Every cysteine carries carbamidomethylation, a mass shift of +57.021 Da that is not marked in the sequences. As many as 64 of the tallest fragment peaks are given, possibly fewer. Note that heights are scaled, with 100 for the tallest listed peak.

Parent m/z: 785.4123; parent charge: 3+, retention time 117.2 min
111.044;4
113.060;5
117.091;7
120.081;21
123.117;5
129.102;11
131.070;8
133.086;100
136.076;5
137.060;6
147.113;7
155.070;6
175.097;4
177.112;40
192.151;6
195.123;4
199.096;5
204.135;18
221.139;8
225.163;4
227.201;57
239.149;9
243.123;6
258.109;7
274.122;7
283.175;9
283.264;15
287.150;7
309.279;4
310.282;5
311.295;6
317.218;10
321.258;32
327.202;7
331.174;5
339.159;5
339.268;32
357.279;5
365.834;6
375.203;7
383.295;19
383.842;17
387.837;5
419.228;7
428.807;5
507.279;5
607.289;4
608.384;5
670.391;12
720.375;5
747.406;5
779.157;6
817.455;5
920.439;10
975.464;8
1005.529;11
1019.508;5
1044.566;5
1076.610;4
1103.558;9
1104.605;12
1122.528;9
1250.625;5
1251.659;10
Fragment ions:
| m/z | ion |
|---|---|
| 147.113 | y1 +K |
| 204.135 | y2 +G |
| 317.218 | y3 +I |
| 975.464 | y9 |
| 1103.558 | y10 +K |
| 1250.625 | y11 +F |
| 670.391 | b6 |
| 817.455 | b7 +F |
| 1005.529 | b9 +ST |
| 1104.605 | b10 +V |
| 1251.659 | b11 +F |
| 920.439 | b16(2+) |
| 1019.508 | b18(2+) +VV |
| 129.102 | y1-H2O |
| 1076.610 | a10 |
| 120.081 | imm. F |
Match: DRVTVVFSTVFKDDDDVVIGK, probability 99%
Calculated monoisotopic mass: 2353.2165 Da; Intensity explained: 22%; Bonds covered: 10 of 20; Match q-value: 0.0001; Species: Mus musculus; Precursor neutral mass: 2353.215 Da; Order not fixed by the main ion series: D1-V6, S8-T9

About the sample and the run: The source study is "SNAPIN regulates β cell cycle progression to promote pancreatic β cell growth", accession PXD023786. Organism(s): Mus musculus. The sample: strain: Min6; material: pancreatic beta cell line cells; treatment: anti-Flag pull-down; extract: Flag immunoprecipitation eluate. Digested with trypsin. Setup: Orbitrap Fusion Lumos, HCD.